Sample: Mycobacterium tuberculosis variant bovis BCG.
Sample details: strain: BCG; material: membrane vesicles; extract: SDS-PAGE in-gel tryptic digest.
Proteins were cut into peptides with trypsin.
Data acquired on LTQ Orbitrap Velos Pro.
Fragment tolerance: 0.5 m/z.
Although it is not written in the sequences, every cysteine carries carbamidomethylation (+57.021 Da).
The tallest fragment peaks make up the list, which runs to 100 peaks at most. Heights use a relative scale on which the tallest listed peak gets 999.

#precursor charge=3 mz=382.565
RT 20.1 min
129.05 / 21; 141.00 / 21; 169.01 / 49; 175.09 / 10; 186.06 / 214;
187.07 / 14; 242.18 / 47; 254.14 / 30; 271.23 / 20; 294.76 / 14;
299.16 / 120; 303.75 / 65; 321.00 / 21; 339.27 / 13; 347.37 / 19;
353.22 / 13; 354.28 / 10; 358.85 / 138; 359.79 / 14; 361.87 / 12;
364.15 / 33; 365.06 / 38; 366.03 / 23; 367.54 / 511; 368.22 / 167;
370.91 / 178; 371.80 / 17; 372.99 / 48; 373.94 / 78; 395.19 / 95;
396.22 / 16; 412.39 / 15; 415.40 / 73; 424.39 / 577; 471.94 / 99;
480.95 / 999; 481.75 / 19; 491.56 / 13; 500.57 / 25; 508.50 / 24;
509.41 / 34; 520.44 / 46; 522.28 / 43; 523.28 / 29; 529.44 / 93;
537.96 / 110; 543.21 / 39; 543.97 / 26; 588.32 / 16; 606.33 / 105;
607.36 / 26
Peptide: ANLLKPPQHK
Probability correct: 0.99
PTMs: none; Formula: C52H88N16O13; Monoisotopic mass: 1144.6717 Da; Intensity explained: 65%; From protein: Uncharacterized protein ORF4 (ORF4, Q9XB10); Organism: Mycobacterium tuberculosis; Precursor neutral mass: 1144.673 Da; Stretches of unproven order: L4-K5, P7-K10
Fragment matches: {"y1-H2O": 129.05, "b2-NH3": 169.01, "b2": 186.06, "b3": 299.16, "y5^2": 303.75, "y6^2 or b7^2": 367.54, "b4-NH3 or y3-NH3": 395.19, "y7^2": 424.39, "y8^2": 480.95, "y4": 509.41, "y9^2": 537.96, "y5": 606.33, "y5 M+1": 607.36}